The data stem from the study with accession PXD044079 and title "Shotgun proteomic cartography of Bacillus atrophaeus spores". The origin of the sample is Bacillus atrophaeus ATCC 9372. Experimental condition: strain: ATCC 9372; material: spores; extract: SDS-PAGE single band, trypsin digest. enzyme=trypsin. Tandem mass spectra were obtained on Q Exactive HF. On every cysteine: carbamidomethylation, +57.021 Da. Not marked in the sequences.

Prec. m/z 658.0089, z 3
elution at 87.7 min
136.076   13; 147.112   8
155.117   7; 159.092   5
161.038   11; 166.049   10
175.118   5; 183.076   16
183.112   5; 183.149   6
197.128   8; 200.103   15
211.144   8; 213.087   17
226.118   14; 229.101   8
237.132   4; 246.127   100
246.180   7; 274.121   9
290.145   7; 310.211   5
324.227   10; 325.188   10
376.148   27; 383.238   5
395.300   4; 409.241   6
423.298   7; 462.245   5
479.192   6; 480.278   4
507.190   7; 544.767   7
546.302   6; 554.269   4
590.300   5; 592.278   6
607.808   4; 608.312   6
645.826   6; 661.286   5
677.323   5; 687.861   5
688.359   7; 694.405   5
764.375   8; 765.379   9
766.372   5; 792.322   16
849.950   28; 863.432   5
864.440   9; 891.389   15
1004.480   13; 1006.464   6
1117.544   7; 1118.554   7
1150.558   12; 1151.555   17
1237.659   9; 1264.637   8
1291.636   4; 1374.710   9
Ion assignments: y1 = 147.112; y2 = 246.180; y3 = 409.241; y4 = 480.278; y6 = 694.405; y11 = 1237.659; y12 = 1374.710; y12(2+) = 687.861; y15(2+) = 849.950; b2 = 274.121; b8 = 863.432; b10 = 1150.558; y9-H2O(2+) = 546.302; a2 = 246.127; int PQV = 325.188; int PQVH = 462.245; int PQVHGA = 590.300; Imm-Y = 136.076; Imm-W = 159.092; y12(2+) isotope = 688.359
Sequence: CIPQVHGATWQTLAYVK (99%)
Modifications: only the fixed ones; Elemental formula: C90H138N24O24S; Monoisotopic mass: 1971.0037 Da; Share of listed intensity explained: 40%; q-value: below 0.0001; Residues the ladder does not order: C1-I2, P3-V5, G7-A8, T9-W10, T12-L13